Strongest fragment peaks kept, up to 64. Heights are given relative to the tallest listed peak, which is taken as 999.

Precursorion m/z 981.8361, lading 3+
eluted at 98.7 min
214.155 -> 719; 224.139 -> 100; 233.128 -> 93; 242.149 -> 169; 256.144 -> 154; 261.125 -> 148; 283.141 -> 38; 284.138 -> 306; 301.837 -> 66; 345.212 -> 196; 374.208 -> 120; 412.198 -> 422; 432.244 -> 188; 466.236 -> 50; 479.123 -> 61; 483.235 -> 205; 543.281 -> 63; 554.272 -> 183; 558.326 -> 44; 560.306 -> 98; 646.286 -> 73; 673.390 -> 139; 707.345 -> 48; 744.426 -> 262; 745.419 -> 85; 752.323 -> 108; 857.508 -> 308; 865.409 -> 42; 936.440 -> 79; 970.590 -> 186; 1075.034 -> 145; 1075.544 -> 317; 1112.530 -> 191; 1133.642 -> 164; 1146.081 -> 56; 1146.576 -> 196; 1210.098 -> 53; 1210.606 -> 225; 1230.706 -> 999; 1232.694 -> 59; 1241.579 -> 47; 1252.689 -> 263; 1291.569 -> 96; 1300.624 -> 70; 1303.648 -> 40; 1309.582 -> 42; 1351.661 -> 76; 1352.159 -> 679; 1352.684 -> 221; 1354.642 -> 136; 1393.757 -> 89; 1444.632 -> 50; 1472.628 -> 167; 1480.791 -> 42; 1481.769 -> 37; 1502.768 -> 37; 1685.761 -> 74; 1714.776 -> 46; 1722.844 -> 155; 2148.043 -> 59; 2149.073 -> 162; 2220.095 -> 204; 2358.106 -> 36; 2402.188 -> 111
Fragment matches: 345.21 y3 +PTK | 432.24 y4 +S | 560.31 y5 +Q | 673.39 y6 +L | 744.43 y7 +A | 857.51 y8 +L | 970.59 y9 +I | 1133.64 y10 +Y | 1230.71 y11 +P | 1393.76 y12 +Y | 1480.79 y13 +S | 2149.07 y19 | 1075.03 y19²⁺ | 2220.10 y20 +A | 1146.08 y21²⁺ +A | 1210.10 y22²⁺ +Q | 1351.66 y24²⁺ +PW | 242.15 b2 +QI | 1300.62 b12 | 543.28 y5-NH3 | 558.33 y10-H2O²⁺ | 2402.19 y22-NH3 | 224.14 b2-H2O | 707.35 b6-NH3 | 1112.53 b10-H2O | 214.16 a2 | 233.13 YP-CO internal | 256.14 PW-CO internal | 261.13 YP internal | 284.14 PW internal | 374.21 PYI internal | 412.20 PWQ internal | 483.24 PWQA internal | 554.27 PWQAA internal | 1075.54 y19²⁺ M+1
Matches:
- QIPWQAAPESIGYSYPYILALQSPTK with a sodium ion in place of a proton (+21.982 Da) (unlocalised) | 90%
Protein's organism: Sordaria macrospora

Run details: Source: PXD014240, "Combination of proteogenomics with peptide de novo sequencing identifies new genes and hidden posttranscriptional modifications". Species of origin: Sordaria macrospora. Peptides were produced with trypsin as the protease.